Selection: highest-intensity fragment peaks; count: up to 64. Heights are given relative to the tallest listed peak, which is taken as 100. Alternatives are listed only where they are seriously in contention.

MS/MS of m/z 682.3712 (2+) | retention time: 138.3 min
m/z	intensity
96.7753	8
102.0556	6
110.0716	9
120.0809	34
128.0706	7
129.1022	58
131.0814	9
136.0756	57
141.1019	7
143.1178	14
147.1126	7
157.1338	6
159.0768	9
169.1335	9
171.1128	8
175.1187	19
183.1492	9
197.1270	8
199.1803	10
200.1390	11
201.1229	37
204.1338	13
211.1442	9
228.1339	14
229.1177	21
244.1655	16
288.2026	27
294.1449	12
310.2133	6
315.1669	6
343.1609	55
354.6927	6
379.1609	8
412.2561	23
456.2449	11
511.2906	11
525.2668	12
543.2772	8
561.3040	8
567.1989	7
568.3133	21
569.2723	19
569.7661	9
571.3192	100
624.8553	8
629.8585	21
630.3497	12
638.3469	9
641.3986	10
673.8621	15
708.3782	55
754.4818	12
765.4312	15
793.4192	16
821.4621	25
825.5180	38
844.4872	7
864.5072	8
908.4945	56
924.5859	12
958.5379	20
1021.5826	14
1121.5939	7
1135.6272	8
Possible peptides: {"DLNLSLHPGELR": 0.99}
Modifications: none
Molecular formula: C59H98N18O19
Theoretical neutral mass: 1362.7256 Da
Mass error: +1.7 ppm
Intensity explained: 51%
Bond coverage: 9 of 11
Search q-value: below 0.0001
Ion assignments: y1 (175.1187); y2 (288.2026); y5 (571.3192); y6 (708.3782); y6^2 (354.6927); y7 (821.4621); y8 (908.4945); y9 (1021.5826); y9^2 (511.2906); y10 (1135.6272); y10^2 (568.3133); y11^2 (624.8553); b2 (229.1177); b3 (343.1609); b4 (456.2449); b5 (543.2772); b7 (793.4192); b5-H2O (525.2668); b6-H2O (638.3469); a2 (201.1229); a3 (315.1669); parent-NH3^2 (673.8621); internal-LN-CO (200.1390); internal-LN (228.1339); immonium E (102.0556); immonium H (110.0716)

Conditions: Experimental condition: organism: Synechococcus; treatment: cyanophage infection. The digest was prepared with trypsin. How were the spectra acquired? On Q Exactive, using HCD.